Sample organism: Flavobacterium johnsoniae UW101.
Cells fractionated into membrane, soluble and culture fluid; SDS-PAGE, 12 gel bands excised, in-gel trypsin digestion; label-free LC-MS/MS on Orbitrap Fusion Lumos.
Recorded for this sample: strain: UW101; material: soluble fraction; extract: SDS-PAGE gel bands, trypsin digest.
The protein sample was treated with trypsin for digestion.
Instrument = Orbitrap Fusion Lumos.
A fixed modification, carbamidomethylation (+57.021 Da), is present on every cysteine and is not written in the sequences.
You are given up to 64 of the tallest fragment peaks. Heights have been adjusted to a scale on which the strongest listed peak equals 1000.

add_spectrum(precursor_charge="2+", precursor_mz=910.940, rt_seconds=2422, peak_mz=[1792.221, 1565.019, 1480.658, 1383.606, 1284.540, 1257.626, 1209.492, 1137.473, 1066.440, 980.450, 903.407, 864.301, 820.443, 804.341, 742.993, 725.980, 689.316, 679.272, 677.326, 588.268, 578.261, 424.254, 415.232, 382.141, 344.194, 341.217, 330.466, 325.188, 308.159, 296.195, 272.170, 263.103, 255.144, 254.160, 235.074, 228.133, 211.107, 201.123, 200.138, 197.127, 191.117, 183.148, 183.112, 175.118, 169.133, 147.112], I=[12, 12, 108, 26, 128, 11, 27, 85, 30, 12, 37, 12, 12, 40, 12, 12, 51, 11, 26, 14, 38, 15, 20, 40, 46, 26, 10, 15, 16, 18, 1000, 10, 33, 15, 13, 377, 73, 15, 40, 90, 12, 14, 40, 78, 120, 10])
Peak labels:
internal PV-CO	169.133
y1	175.118
internal PV	197.127
a2	200.138
b2-NH3	211.107
b2	228.133
internal AM(diox)	235.074
y2-H2O	254.160
y2-NH3	255.144
internal M(diox)V	263.103
y2	272.170
b3	341.217
internal PVF	344.194
internal FAM(diox)	382.141
internal PVFA	415.232
internal NIPV	424.254
internal PVFAM(diox)	578.261
y5	588.268
internal PVFAM(diox)V	677.326
y6	689.316
y7	804.341
y8	903.407
y9	1066.440
y10	1137.473
y11	1284.540
y12	1383.606
y13	1480.658
Proposed sequence: LNIPVFAM(diox)VDTNSDPR
Confidence: 0.90
Other possibilities: n/a
Mods: dioxidation on M8
Calculated mass: 1819.8774 Da
Share of listed intensity explained: 90%
Protein's organism: Flavobacterium johnsoniae
Observed mass: 1819.865 Da